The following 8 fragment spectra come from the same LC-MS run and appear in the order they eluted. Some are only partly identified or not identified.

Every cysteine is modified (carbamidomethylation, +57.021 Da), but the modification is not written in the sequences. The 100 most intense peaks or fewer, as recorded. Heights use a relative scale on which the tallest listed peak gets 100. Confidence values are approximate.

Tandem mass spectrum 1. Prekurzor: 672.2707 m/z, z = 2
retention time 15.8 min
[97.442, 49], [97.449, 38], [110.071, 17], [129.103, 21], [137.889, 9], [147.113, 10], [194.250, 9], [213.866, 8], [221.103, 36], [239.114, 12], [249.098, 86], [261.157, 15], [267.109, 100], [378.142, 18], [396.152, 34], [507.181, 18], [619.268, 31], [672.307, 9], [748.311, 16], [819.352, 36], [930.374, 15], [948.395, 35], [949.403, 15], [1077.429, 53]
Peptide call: EHEEAEN(deam)NEGGK
Match confidence: tentative
Close rivals: EHEEAENN(deam)EGGK - tentative
Same sequence; the site is what is uncertain.
Ions assigned, assuming the first: y1 = 147.113, y3 = 261.157, y6 = 619.268, y7 = 748.311, y8 = 819.352, y9 = 948.395, y10 = 1077.429, b2 = 267.109, b3 = 396.152, y1-H2O = 129.103, y9-H2O = 930.374, b2-H2O = 249.098, b3-H2O = 378.142, b4-H2O = 507.181, a2 = 239.114, immonium H = 110.071, y9 13C = 949.403

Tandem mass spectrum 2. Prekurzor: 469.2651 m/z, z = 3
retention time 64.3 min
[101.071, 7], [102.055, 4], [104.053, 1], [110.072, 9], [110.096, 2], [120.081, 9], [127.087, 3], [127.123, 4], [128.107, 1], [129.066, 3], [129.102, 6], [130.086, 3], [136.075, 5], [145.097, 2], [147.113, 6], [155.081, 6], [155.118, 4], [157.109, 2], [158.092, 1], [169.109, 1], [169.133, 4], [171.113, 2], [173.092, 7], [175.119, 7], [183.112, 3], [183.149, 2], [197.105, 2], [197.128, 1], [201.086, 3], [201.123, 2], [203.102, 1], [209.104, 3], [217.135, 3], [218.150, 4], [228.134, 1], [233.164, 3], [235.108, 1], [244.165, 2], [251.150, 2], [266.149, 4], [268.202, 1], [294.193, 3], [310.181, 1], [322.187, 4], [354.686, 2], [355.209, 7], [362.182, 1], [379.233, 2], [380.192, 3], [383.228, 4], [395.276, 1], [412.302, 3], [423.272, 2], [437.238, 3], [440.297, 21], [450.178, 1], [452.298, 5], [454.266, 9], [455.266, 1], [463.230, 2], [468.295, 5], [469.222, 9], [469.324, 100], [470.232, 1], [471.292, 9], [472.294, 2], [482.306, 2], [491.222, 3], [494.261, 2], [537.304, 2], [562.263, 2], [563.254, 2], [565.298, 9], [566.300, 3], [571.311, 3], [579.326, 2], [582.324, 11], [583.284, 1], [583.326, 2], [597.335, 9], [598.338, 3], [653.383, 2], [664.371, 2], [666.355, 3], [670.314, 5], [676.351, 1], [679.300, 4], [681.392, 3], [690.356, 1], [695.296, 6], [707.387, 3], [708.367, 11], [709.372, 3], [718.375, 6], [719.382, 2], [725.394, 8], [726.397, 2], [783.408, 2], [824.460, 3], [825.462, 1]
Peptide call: (+26)-KLDAQVQELHAK
Match confidence: fairly confident
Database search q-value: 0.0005
Ions assigned: y1 = 147.113, y2 = 218.150, y3 = 355.209, y5 = 597.335, y6 = 725.394, y7 = 824.460, b1 = 155.118, b2 = 268.202, b3 = 383.228, b4 = 454.266, b5 = 582.324, b6 = 681.392, y1-H2O = 129.102, y1-NH3 = 130.086, y2-NH3 = 201.123, y5-H2O = 579.326, y6-H2O = 707.387, y6-NH3 = 708.367, y6-NH3²⁺ = 354.686, b3-H2O²⁺ = 183.112, b4-NH3 = 437.238, b5-NH3 = 565.298, b6-NH3 = 664.371, a1 = 127.123, internal LHA = 322.187, internal ELH-H2O = 362.182, internal ELH = 380.192, immonium Q = 101.071, immonium E = 102.055, immonium H = 110.072, b4 13C = 455.266, b5-NH3 13C = 566.300, b5 13C = 583.326, y5 13C = 598.338, y6-NH3 13C = 709.372, y6 13C = 726.397, y7 13C = 825.462

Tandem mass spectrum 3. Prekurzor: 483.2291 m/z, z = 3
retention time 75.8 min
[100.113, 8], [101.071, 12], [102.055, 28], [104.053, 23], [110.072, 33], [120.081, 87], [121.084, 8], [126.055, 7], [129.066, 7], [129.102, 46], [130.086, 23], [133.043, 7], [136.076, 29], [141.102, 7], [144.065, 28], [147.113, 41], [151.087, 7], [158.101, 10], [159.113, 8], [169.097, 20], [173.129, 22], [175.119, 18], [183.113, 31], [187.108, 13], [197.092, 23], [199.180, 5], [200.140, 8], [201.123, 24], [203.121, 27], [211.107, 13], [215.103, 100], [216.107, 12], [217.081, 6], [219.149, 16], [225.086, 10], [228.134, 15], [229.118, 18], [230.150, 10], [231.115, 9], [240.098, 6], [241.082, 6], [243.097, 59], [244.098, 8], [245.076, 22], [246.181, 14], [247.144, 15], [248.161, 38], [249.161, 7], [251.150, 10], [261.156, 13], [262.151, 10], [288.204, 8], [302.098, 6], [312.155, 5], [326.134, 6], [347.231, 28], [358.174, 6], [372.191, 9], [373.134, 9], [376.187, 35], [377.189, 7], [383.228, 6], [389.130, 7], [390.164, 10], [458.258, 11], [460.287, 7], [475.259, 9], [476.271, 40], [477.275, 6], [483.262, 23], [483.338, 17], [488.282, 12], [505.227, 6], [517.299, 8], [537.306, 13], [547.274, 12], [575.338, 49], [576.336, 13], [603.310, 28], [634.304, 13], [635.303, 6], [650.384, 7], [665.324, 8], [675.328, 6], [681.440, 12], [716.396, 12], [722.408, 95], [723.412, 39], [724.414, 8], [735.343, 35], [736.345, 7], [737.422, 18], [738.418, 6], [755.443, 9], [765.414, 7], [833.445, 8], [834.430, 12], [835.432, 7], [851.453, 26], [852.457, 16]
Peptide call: EVDEQMLN(deam)VQNK
Match confidence: fairly confident
Elemental formula: C59H98N16O24S
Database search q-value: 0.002
Ions assigned: y1 = 147.113, y2 = 261.156, y4 = 488.282, y5 = 603.310, y6 = 716.396, b2 = 229.118, y1-H2O = 129.102, y1-NH3 = 130.086, y3-NH3 = 372.191, b2-H2O = 211.107, b3-H2O = 326.134, a1 = 102.055, a2 = 201.123, immonium Q = 101.071, immonium M = 104.053

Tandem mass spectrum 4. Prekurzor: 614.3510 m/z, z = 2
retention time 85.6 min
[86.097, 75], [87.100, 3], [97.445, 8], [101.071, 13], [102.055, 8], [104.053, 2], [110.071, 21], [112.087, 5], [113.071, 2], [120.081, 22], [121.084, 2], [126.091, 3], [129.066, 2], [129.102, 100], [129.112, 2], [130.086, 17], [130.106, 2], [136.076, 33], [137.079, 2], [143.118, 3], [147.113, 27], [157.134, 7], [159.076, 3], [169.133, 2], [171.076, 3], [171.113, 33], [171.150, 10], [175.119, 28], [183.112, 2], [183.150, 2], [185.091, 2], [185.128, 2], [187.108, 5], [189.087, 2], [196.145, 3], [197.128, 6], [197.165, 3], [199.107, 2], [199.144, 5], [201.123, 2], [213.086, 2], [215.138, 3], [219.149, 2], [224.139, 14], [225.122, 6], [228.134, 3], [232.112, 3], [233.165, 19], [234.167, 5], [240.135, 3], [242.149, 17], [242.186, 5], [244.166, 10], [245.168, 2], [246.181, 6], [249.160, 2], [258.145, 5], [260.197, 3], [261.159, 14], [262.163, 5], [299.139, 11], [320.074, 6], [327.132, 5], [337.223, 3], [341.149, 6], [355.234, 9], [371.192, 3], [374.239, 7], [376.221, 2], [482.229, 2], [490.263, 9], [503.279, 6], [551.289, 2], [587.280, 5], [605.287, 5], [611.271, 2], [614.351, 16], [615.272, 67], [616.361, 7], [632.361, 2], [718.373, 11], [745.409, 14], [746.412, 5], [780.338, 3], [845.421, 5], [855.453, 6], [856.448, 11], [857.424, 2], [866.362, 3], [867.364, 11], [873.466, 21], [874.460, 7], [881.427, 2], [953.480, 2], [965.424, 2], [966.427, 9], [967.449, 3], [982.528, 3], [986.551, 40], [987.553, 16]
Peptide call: (ac)-AKLQELEGAVK
Match confidence: leaning
Close rivals: AK(ac)LQELEGAVK - doubtful
Same sequence; the site is what is uncertain.
Ions assigned, assuming the first: y1 = 147.113, y2 = 246.181, y4 = 374.239, y5 = 503.279, y6 = 616.361, y7 = 745.409, y8 = 873.466, y9 = 986.551, b2 = 242.149, b3 = 355.234, b9 = 982.528, y1-H2O = 129.102, y1-NH3 = 130.086, y8-H2O = 855.453, y8-NH3 = 856.448, b2-H2O = 224.139, b2-NH3 = 225.122, b3-H2O = 337.223, precursor²⁺ = 614.351, internal GAV = 228.134, internal LQE = 371.192, immonium L/I = 86.097, immonium Q = 101.071, immonium E = 102.055, immonium L/I 13C = 87.100, y1-H2O 13C = 130.106, y7 13C = 746.412, y9 13C = 987.553

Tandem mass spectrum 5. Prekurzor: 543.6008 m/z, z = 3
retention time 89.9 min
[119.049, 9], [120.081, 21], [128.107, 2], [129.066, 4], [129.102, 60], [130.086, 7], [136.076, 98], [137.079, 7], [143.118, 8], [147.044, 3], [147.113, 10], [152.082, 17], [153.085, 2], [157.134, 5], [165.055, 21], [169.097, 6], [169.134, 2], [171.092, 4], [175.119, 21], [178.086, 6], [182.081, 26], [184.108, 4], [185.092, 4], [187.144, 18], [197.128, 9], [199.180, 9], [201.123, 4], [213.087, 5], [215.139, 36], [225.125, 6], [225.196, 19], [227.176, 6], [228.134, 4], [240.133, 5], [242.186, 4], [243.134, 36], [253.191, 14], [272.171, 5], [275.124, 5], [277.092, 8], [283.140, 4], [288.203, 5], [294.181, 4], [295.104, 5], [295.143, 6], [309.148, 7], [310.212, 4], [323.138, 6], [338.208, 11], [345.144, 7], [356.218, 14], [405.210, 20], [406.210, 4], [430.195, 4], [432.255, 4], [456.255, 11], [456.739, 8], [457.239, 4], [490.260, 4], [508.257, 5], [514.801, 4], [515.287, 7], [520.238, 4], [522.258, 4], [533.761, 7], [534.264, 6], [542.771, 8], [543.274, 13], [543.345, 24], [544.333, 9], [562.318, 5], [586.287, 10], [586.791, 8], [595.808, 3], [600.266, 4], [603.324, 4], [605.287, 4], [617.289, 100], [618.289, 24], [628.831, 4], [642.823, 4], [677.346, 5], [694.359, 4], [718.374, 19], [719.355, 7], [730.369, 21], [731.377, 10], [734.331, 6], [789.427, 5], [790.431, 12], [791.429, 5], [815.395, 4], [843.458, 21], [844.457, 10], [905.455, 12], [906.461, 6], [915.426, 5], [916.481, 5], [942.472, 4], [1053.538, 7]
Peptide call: KQYVGAAHGMAGIYY
Match confidence: tentative
Ions assigned: y1 = 182.081, y2 = 345.144, y5 = 586.287, y12²⁺ = 605.287, b9²⁺ = 456.739, b10²⁺ = 522.258, b13²⁺ = 642.823, b2-NH3 = 240.133, b2-H2O²⁺ = 120.081, immonium Y = 136.076, immonium Y 13C = 137.079, b9²⁺ 13C = 457.239

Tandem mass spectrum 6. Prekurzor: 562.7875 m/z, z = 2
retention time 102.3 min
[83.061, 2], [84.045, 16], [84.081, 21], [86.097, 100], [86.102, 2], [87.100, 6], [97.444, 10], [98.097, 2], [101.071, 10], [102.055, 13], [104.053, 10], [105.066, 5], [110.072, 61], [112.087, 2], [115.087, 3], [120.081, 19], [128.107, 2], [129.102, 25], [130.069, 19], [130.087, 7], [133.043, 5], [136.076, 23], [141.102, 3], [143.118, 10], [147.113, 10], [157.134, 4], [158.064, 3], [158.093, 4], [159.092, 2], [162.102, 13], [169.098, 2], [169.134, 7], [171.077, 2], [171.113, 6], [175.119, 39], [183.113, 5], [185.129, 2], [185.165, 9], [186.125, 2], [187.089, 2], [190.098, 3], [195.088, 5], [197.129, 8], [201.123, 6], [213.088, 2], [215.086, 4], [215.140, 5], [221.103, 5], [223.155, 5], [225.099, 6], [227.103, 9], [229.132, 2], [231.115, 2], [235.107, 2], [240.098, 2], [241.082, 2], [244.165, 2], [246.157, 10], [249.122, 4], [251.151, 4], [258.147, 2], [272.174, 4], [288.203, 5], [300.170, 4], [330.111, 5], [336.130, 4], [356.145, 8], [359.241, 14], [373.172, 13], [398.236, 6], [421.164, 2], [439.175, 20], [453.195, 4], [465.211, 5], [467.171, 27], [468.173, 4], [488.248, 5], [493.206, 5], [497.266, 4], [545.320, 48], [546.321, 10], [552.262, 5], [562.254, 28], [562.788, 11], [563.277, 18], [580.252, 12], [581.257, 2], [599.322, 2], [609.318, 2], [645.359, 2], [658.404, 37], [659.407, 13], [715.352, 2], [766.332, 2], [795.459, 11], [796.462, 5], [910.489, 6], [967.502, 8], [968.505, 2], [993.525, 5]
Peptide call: (+26)-MGDHLWIAR
Match confidence: leaning
Ions assigned: y1 = 175.119, y2 = 246.157, y3 = 359.241, y4 = 545.320, y5 = 658.404, y6 = 795.459, y6²⁺ = 398.236, y7 = 910.489, y8 = 967.502, b1 = 158.064, b2 = 215.086, b3 = 330.111, b4 = 467.171, b5 = 580.252, b6 = 766.332, y1-NH3 = 158.093, y2-NH3 = 229.132, a1 = 130.069, a2 = 187.089, a4 = 439.175, a5 = 552.262, precursor²⁺ = 562.788, internal IA-CO = 157.134, internal IA = 185.129, internal HL-CO = 223.155, internal HL = 251.151, internal LW-CO = 272.174, internal LW = 300.170, immonium L/I = 86.097, immonium M = 104.053, immonium H = 110.072, immonium R-NH3 = 112.087, immonium W = 159.092, immonium L/I 13C = 87.100, b4 13C = 468.173, y4 13C = 546.321, b5 13C = 581.257, y5 13C = 659.407, y6 13C = 796.462, y8 13C = 968.505

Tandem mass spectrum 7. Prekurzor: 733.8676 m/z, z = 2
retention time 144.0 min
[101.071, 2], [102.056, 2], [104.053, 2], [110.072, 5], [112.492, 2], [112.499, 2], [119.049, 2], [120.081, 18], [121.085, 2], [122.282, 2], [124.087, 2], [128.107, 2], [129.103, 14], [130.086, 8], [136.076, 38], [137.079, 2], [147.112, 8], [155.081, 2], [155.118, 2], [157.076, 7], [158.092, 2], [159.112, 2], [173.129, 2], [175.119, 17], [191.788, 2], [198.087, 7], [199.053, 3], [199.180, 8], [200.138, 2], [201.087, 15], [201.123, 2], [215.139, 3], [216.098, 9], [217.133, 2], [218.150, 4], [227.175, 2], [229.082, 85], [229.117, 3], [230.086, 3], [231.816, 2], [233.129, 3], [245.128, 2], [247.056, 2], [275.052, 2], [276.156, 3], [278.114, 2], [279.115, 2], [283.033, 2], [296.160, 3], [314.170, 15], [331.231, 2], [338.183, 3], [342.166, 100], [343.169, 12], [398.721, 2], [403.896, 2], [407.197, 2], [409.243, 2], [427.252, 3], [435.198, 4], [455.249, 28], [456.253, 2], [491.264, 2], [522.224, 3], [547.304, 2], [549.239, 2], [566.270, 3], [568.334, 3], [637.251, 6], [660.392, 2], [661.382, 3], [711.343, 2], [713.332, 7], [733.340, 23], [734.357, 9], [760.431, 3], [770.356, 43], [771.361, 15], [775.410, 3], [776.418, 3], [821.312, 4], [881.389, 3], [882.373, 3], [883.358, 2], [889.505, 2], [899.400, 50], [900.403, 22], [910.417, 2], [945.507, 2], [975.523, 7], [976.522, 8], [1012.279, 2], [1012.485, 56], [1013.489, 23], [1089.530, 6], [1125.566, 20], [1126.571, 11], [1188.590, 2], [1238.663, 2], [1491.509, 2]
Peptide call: (+26)-SDLLLEGFNNYR
Match confidence: fairly confident
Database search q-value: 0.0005
Ions assigned: y1 = 175.119, y2 = 338.183, y4 = 566.270, y5 = 713.332, y6 = 770.356, y7 = 899.400, y8 = 1012.485, y9 = 1125.566, y10 = 1238.663, b2 = 229.082, b3 = 342.166, b4 = 455.249, b5 = 568.334, y1-NH3 = 158.092, y3-NH3 = 435.198, y4-NH3 = 549.239, y7-H2O = 881.389, y7-NH3 = 882.373, a2 = 201.087, a3 = 314.170, a4 = 427.252, internal LL-CO = 199.180, internal DL-CO = 201.123, internal LL = 227.175, internal DL = 229.117, internal NY = 278.114, immonium E = 102.056, immonium F = 120.081, immonium Y = 136.076, immonium F 13C = 121.085, immonium Y 13C = 137.079, b2 13C = 230.086, b3 13C = 343.169, b4 13C = 456.253, y6 13C = 771.361, y7 13C = 900.403, y8 13C = 1013.489, y9 13C = 1126.571

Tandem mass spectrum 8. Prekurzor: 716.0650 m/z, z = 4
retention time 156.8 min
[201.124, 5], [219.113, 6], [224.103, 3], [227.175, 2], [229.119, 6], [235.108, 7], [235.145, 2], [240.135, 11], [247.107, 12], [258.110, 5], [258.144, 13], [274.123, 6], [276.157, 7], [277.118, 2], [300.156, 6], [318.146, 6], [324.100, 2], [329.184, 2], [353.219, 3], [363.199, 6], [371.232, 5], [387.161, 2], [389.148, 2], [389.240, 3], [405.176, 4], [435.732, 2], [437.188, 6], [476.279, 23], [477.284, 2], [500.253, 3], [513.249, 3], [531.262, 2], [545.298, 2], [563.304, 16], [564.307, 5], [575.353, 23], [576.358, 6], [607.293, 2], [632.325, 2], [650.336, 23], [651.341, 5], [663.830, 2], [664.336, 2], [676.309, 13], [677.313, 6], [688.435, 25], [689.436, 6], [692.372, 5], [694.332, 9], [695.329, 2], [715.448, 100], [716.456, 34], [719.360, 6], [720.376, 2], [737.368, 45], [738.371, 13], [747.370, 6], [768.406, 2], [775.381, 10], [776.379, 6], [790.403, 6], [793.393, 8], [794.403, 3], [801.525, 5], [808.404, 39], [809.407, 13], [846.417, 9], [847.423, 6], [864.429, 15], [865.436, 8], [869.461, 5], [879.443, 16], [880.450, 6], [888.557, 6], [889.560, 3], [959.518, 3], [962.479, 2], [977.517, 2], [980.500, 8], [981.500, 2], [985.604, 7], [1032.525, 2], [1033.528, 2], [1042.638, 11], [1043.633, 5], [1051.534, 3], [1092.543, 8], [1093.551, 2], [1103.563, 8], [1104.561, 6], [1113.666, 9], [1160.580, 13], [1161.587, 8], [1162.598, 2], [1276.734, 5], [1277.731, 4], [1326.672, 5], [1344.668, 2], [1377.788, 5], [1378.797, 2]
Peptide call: ADSAIMSWDIPEDDGGGEITCYSIEK isolated at M+2
Match confidence: doubtful
Ions assigned: y2 = 276.157, y3 = 389.240, y4 = 476.279, b7 = 676.309, y2-H2O = 258.144, y3-H2O = 371.232, y4 13C = 477.284, b7 13C = 677.313

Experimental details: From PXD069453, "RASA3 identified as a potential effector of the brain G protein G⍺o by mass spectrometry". This one is from Mus musculus. The sample: material: whole brain lysate immunoprecipitate; treatment: anti-Gαo IP, GDP; dose: 100 µM nucleotide; extract: gel plug in-gel tryptic digest. Digested with trypsin. Peptides were fragmented with HCD and the spectra were recorded on Q Exactive Plus.